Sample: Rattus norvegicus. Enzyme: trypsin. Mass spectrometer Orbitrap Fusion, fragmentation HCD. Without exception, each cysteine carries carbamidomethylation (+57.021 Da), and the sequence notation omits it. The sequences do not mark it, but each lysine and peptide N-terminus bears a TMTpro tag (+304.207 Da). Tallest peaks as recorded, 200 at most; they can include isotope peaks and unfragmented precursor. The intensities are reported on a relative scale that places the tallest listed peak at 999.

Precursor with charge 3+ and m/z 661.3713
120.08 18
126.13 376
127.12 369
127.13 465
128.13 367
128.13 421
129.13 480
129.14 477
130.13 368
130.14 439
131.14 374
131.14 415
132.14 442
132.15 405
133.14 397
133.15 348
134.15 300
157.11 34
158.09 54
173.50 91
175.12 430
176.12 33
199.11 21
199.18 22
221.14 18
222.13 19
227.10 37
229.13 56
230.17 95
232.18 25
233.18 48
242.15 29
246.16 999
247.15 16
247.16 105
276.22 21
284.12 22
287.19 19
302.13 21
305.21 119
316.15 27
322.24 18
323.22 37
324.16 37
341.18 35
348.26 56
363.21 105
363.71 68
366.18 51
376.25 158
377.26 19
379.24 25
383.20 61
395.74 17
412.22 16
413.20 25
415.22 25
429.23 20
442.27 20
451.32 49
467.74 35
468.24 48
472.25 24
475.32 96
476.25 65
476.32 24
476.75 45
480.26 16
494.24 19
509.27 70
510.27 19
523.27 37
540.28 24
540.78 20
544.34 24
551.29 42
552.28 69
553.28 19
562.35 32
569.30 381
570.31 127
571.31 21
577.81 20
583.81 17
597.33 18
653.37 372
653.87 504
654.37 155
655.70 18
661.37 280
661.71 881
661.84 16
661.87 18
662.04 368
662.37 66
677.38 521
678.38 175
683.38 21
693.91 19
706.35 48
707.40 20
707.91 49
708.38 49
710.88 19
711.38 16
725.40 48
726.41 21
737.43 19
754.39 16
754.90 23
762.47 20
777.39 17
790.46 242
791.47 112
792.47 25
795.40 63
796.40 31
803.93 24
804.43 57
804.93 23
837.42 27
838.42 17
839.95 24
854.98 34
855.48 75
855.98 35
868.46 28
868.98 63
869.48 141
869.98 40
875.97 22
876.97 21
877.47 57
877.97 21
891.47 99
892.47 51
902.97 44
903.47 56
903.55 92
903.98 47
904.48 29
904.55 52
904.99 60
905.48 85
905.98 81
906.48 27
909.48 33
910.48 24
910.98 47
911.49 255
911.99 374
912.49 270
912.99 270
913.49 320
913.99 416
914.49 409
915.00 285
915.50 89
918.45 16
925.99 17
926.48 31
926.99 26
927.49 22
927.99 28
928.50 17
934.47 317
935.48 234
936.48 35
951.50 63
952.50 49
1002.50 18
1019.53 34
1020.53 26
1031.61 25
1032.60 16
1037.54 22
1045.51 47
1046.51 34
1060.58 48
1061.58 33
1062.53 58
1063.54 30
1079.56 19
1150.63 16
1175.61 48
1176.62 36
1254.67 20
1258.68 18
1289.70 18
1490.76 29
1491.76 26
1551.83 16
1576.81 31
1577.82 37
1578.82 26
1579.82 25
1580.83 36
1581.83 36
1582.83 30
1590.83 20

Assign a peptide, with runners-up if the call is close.
AVSDLLQPERPPEAR
Confidence in the match: very strong, 99%

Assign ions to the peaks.
  175.12 y1
  246.16 y2
  472.25 y4
  569.30 y5
  725.40 y6
  363.21 y6²⁺
  951.50 y8
  476.25 y8²⁺
  1079.56 y9
  540.28 y9²⁺
  653.37 y11²⁺
  710.88 y12²⁺
  754.39 y13²⁺
  803.93 y14²⁺
  376.25 b1
  475.32 b2
  562.35 b3
  677.38 b4
  790.46 b5
  903.55 b6
  1031.61 b7
  707.40 b10²⁺
  868.98 b13²⁺
  157.11 y1-H2O
  158.09 y1-NH3
  229.13 y2-NH3
  551.29 y5-H2O
  552.28 y5-NH3
  708.38 y6-NH3
  837.42 y7-NH3
  934.47 y8-NH3
  467.74 y8-NH3²⁺
  1062.53 y9-NH3
  1175.61 y10-NH3
  1490.76 y13-NH3
  544.34 b3-H2O
  348.26 a1
  762.47 a5
  655.70 precursor-NH3³⁺
  661.37 precursor³⁺
  199.11 int(PE-CO)
  227.10 int(PE)
  242.15 int(LQ)
  284.12 int(VSD-H2O)
  302.13 int(VSD)
  316.15 int(SDL)
  324.16 int(PPE)
  383.20 int(PER)
  415.22 int(VSDL)
  429.23 int(SDLL)
  468.24 int(LQPE)
  480.26 int(PERP)
  706.35 int(PERPPE)
  305.21 whole tag
  126.13 reporter
  127.12 reporter
  127.13 reporter
  128.13 reporter
  128.13 reporter
  129.13 reporter
  129.14 reporter
  130.13 reporter
  130.14 reporter
  131.14 reporter
  131.14 reporter
  132.14 reporter
  132.15 reporter
  133.14 reporter
  133.15 reporter
  134.15 reporter
  176.12 y1 iso1
  247.16 y2 iso1
  363.71 y6²⁺ iso1
  377.26 b1 iso1
  476.32 b2 iso1
  476.75 y8²⁺ iso1
  540.78 y9²⁺ iso1
  553.28 y5-NH3 iso1
  570.31 y5 iso1
  571.31 y5 iso2
  653.87 y11²⁺ iso1
  654.37 y11²⁺ iso2
  678.38 b4 iso1
  711.38 y12²⁺ iso1
  726.41 y6 iso1
  754.90 y13²⁺ iso1
  791.47 b5 iso1
  792.47 b5 iso2
  838.42 y7-NH3 iso1
  904.55 b6 iso1
  935.48 y8-NH3 iso1
  936.48 y8-NH3 iso2
  952.50 y8 iso1
  1032.60 b7 iso1
  1063.54 y9-NH3 iso1
  1176.62 y10-NH3 iso1
  1491.76 y13-NH3 iso1

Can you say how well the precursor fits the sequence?
Error in ppm: +0.2 (calculated m/z 661.3712).

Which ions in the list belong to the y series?
y1, y2, y4, y5, y6, y8, y9, y11, y12, y13 and y14.